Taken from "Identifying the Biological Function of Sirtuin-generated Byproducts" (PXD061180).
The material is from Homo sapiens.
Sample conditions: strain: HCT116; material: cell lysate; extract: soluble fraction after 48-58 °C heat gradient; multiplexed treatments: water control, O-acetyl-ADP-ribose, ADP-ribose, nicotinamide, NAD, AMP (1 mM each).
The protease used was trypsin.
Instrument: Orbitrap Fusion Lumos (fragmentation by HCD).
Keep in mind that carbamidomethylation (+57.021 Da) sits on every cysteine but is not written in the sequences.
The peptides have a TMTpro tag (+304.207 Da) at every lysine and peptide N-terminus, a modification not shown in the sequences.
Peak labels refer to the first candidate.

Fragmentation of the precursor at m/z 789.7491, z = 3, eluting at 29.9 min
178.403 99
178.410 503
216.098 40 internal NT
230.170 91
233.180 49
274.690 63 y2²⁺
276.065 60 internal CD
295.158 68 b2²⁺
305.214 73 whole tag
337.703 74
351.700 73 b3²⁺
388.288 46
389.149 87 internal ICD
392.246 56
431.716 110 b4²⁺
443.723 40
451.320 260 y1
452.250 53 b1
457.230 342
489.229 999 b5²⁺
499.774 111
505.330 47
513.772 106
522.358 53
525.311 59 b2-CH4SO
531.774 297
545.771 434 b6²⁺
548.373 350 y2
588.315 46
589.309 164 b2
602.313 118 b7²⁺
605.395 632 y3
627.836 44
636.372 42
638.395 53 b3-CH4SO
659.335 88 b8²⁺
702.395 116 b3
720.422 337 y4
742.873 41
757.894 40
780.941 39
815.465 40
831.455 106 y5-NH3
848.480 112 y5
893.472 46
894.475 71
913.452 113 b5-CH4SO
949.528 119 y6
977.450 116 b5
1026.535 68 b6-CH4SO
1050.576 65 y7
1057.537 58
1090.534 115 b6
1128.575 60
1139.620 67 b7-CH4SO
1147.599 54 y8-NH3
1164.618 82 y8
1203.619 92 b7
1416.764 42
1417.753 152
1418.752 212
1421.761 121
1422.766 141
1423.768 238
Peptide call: M[+15.9949]HICDIINTTQDGPK (confidence 99%)
Matched intensity: 61% | Cleavages seen: 14 of 14 | Measured neutral mass: 2366.225 Da | Termini: one end was not made by the enzyme